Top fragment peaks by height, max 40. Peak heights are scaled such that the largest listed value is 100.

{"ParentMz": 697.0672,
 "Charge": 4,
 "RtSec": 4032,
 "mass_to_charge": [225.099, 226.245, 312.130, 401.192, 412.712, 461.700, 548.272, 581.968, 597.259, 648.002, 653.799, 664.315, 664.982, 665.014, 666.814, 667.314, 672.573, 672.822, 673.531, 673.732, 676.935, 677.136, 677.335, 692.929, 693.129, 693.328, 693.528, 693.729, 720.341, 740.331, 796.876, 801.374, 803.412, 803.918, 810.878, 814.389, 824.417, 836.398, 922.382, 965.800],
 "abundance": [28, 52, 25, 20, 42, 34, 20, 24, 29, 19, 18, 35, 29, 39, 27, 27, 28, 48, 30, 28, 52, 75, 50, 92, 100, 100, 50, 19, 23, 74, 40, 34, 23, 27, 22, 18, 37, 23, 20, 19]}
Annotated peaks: y7++ at 461.700, y10++ +PSS at 597.259, y11++ +I at 653.799, b3 +SSH at 312.130, b13++ at 666.814, b14++ +M(+15.99) at 740.331, b15++ +I at 796.876, y7-H3PO4 at 824.417, y7-H3PO4++ at 412.712, y10-H3PO4++ at 548.272, b16-H2O++ at 836.398, precursor-H3PO4++++ at 672.573, b13++ isotope at 667.314, precursor-H3PO4++++ isotope at 672.822
Proposed sequence: SSHVSDSSHPPTLM(+15.99)IPSSPQS(+79.97)FHAR
Reliability: about even, 60%
Close rivals: n/a
Measured neutral mass: 2784.240 Da

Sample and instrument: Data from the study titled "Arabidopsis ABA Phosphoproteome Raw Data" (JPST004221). This sample is of Arabidopsis thaliana origin. The sample: strain: Col-0; genotype: wild type; material: shoot; treatment: abscisic acid (ABA); dose: 50 µM; time: 90 min; extract: phosphopeptide enrichment (HAMMOC). The protein sample was treated with trypsin for digestion. Instrument: Q Exactive (fragmentation by HCD).